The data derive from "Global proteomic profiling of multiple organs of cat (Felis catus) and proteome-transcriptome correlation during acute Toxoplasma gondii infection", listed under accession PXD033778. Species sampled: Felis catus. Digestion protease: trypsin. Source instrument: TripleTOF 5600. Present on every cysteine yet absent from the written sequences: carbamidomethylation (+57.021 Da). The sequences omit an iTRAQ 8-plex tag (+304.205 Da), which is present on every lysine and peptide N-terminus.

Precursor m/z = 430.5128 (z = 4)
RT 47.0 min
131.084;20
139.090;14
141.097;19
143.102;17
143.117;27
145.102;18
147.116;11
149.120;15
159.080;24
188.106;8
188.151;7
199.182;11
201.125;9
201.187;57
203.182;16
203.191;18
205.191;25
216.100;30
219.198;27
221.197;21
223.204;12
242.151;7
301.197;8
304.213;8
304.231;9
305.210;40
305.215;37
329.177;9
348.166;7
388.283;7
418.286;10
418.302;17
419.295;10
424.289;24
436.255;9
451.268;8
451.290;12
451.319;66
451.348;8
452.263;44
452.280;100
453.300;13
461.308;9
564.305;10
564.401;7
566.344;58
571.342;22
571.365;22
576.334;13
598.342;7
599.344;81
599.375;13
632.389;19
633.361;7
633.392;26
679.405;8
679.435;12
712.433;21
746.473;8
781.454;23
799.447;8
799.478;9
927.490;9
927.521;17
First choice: FFLSAGLIDK (confident)
Mods: only the fixed ones
Chemical formula: C68[13C]14H131N17[15N]2O20
Calculated monoisotopic mass: 1718.0228 Da
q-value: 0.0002
Source protein: Transmembrane protein 43 (TMEM43, A0ABI7XBY5)
Organism: Felis catus
Precursor neutral mass: 1718.022 Da
Stretches of unproven order: S4-G6
Assignments: AGL internal (242.151) | intact tag (305.210) | a1+ (424.289) | y1+ (451.319) | b1+ (452.280) | y2+ (566.344) | b2+ (599.344) | y3+ (679.435) | b3+ (712.433) | b4-H2O+ (781.454) | b6+ (927.521)